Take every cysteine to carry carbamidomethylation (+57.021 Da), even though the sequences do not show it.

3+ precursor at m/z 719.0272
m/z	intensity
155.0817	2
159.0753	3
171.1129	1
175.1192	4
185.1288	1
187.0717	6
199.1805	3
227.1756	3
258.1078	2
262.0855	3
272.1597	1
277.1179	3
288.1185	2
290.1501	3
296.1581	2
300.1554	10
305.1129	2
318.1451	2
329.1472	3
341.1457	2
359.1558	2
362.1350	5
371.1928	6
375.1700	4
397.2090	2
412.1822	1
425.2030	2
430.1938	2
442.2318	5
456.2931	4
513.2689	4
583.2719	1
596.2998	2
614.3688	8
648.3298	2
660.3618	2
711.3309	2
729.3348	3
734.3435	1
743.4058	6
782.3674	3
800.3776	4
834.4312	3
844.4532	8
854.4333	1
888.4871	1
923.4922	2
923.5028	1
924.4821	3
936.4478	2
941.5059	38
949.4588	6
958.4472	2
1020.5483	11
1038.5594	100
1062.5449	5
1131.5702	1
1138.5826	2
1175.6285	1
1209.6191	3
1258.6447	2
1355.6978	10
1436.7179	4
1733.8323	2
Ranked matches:
  DALAAATDAPGYPPTEGTPALR (secure, 99%)
Mods: none; Molecular formula: C94H147N25O33; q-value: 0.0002; Observed mass: 2154.060 Da; Stretches of unproven order: D1-A2, T7-A9, G11-Y12, G17-T18, P19-L21
Fragment annotation:
- int(PG), 155.0817
- a(2), 159.0753
- y(1), 175.1192
- int(AL), 185.1288
- b(2), 187.0717
- a(3), 272.1597
- int(ATD), 288.1185
- b(3), 300.1554
- int(PGY), 318.1451
- int(DAPG), 341.1457
- int(AATD), 359.1558
- b(4), 371.1928
- int(PPTE), 425.2030
- b(5), 442.2318
- y(4), 456.2931
- b(6), 513.2689
- int(PPTEGT), 583.2719
- b(7)-H2O, 596.2998
- y(6), 614.3688
- b(8)-H2O, 711.3309
- y(7), 743.4058
- b(9)-H2O, 782.3674
- b(9), 800.3776
- y(8), 844.4532
- y(9)-H2O, 923.4922
- y(9)-NH3, 924.4821
- b(11)-H2O, 936.4478
- y(9), 941.5059
- y(10)-H2O, 1020.5483
- y(10), 1038.5594
- y(12), 1258.6447
- y(13), 1355.6978

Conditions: This sample is of Streptomyces rimosus subsp. rimosus origin. The sample: material: cells. The peptides come from proteins digested with trypsin. Instrument: Q Exactive HF. Processing: isotope clusters collapsed and converted to charge 1; other peaks left as measured.